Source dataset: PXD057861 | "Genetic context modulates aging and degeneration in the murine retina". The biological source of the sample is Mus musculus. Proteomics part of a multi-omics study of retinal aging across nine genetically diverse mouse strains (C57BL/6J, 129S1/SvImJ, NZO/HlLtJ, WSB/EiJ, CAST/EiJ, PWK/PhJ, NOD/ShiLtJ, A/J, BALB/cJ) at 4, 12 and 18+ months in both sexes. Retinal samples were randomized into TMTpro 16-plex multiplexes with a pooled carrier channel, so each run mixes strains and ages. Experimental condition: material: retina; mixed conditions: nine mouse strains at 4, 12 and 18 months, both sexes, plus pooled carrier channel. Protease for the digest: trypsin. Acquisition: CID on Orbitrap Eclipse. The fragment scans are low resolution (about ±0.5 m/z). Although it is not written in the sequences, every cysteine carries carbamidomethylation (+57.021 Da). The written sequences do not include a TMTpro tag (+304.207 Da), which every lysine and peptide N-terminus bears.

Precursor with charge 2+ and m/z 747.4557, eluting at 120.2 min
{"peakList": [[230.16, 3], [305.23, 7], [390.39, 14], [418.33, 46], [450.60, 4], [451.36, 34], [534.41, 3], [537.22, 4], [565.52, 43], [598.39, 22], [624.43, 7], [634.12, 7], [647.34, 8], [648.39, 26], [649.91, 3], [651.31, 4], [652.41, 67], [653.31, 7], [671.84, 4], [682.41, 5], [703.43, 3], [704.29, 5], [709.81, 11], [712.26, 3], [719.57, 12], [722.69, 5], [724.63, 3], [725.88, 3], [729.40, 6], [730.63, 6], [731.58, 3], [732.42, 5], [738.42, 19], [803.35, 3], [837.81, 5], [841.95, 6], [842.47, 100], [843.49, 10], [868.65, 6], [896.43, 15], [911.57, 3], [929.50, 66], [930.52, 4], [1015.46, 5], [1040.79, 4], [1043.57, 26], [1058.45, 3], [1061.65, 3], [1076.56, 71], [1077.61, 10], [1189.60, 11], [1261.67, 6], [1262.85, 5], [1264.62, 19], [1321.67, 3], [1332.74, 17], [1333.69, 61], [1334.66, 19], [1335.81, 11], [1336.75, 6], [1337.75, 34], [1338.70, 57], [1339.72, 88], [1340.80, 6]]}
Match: LFSPFFK [0.98]
Elemental formula: C63[13C]14H114N10[15N]4O15
Precursor mass error: +2.0 ppm
Bond coverage: 5 of 6
Source protein: Retinol dehydrogenase 12 (Rdh12, Q8BYK4)
Position in protein: 250-256
Taxon: Mus musculus
Neutral mass: 1492.897 Da
Peak identities: {"y4": 842.47, "y6": 1076.56, "b3": 652.41, "y5": 929.50, "b1": 418.33, "b2": 565.52, "y1": 451.36, "b6": 1043.57, "y2": 598.39, "p-H2O++": 738.42, "b5": 896.43, "a1": 390.39, "y4 13C": 843.49, "y6 13C": 1077.61, "a3": 624.43, "b3 13C": 653.31, "b4-NH3": 732.42, "y5 13C": 930.52, "y5-H2O": 911.57}